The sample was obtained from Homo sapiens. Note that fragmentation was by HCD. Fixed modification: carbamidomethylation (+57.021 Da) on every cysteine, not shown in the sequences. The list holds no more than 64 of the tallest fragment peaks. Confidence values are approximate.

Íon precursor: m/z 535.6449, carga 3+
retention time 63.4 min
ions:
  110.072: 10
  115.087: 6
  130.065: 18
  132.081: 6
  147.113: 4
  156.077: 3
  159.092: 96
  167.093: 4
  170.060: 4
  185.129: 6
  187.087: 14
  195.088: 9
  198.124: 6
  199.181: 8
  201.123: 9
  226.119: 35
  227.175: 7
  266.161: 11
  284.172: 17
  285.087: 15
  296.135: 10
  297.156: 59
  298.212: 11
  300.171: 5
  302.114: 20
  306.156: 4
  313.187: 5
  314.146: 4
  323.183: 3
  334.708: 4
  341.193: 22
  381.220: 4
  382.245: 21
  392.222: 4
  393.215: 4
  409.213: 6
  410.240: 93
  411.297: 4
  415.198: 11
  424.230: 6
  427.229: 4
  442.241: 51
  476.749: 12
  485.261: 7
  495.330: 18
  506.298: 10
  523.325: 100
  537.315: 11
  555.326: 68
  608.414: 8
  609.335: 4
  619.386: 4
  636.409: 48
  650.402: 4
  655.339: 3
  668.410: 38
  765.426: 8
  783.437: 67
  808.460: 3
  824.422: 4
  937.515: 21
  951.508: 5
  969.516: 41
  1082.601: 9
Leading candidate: PQAIIIWDILTGHK 0.99
Mods: none | Chemical formula: C76H121N19O19 | Monoisotopic mass: 1603.9086 Da | Precursor error: +2.6 ppm | Explained intensity: 90% | Backbone bonds with an ion: 12 of 13 | Protein match: Eukaryotic translation initiation factor 3 subunit B (EIF3B, P55884)
Fragment ions:
m/z 147.11: y1
m/z 284.17: y2
m/z 341.19: y3
m/z 442.24: y4
m/z 555.33: y5
m/z 668.41: y6
m/z 334.71: y6++
m/z 783.44: y7
m/z 392.22: y7++
m/z 969.52: y8
m/z 485.26: y8++
m/z 1082.60: y9
m/z 226.12: b2
m/z 297.16: b3
m/z 410.24: b4
m/z 523.33: b5
m/z 636.41: b6
m/z 937.52: b8
m/z 266.16: y2-H2O
m/z 323.18: y3-H2O
m/z 424.23: y4-H2O
m/z 537.32: y5-H2O
m/z 650.40: y6-H2O
m/z 765.43: y7-H2O
m/z 951.51: y8-H2O
m/z 476.75: y8-NH3++
m/z 393.22: b4-NH3
m/z 506.30: b5-NH3
m/z 619.39: b6-NH3
m/z 198.12: a2
m/z 382.25: a4
m/z 495.33: a5
m/z 608.41: a6
m/z 167.09: internal-GH-CO
m/z 185.13: internal-AI
m/z 195.09: internal-GH
m/z 199.18: internal-II-CO
m/z 227.18: internal-II
m/z 296.14: internal-TGH
m/z 298.21: internal-AII
m/z 300.17: internal-IW
m/z 302.11: internal-WD
m/z 313.19: internal-QAI
m/z 411.30: internal-AIII
m/z 415.20: internal-IWD
m/z 110.07: immonium H
m/z 159.09: immonium W